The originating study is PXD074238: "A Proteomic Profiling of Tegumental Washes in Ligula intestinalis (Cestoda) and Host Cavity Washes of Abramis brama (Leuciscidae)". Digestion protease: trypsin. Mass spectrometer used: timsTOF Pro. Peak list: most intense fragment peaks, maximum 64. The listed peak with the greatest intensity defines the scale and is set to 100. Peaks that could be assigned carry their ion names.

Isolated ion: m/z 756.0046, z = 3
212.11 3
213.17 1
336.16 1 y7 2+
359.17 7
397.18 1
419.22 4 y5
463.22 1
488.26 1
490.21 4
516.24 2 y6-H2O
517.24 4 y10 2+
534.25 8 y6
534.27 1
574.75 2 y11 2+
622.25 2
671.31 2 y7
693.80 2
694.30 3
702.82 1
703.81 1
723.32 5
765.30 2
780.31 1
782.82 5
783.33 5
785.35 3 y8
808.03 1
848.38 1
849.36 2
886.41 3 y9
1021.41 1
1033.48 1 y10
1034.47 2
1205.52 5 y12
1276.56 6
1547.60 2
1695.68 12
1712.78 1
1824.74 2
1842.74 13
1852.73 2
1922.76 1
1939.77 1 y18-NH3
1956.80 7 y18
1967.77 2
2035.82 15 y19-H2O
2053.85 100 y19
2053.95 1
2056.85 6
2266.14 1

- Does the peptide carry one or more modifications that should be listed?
  Yes, the peptide is modified: carbamidomethylation on C7 and deamidation on N16.

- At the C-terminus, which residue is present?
  K, that is, lysine.

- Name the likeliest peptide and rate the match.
  1. VIPQFMC[+57.0215]QGGDFTNHN[+0.9840]GTGGK | 98%

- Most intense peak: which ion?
  For m/z 2053.85, the assignment is y19: the last 19 residues (PQFMCQGGDFTNHNGTGGK), charge 1+.

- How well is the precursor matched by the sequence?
  The theoretical m/z is 756.0054, which gives an error of -1.0 ppm.

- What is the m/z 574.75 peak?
  The ion at m/z 574.75 is y11 2+, corresponding to the last 11 residues (DFTNHNGTGGK), charge 2+.